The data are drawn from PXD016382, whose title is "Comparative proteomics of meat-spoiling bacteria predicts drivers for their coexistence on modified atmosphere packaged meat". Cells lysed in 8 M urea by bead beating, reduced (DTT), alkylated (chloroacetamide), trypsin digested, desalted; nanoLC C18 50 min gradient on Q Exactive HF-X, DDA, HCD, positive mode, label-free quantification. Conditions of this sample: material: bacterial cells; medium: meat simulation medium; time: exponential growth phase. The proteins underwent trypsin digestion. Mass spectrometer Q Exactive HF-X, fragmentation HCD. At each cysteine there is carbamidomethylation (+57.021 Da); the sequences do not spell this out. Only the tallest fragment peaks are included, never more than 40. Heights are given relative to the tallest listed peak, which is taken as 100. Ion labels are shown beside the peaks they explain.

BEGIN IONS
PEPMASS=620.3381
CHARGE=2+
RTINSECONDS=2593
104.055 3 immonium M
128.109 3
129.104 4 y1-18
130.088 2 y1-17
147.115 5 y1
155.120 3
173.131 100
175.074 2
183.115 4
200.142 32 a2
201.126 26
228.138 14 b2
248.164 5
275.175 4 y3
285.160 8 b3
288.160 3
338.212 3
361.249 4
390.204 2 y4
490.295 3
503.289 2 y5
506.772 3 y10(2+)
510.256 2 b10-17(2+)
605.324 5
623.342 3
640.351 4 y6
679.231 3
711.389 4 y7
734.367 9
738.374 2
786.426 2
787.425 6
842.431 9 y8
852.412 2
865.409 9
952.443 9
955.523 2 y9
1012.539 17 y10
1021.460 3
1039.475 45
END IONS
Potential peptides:
  NIGIMAHIDAGK	99%
Explained intensity: 32%
Bonds covered: 9 of 11
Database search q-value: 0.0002
Neutral mass: 1238.662 Da
Order not fixed by the main ion series: N1-I2, A10-G11
Probably mixed in: SISSMEDEITK, charge 2, m/z 620.30; its peaks: b2 201.126, y2 248.164, b3 288.160, y3 361.249, y4 490.295, y5 605.324, y6 734.367, y7 865.409, y8 952.443, y9 1039.475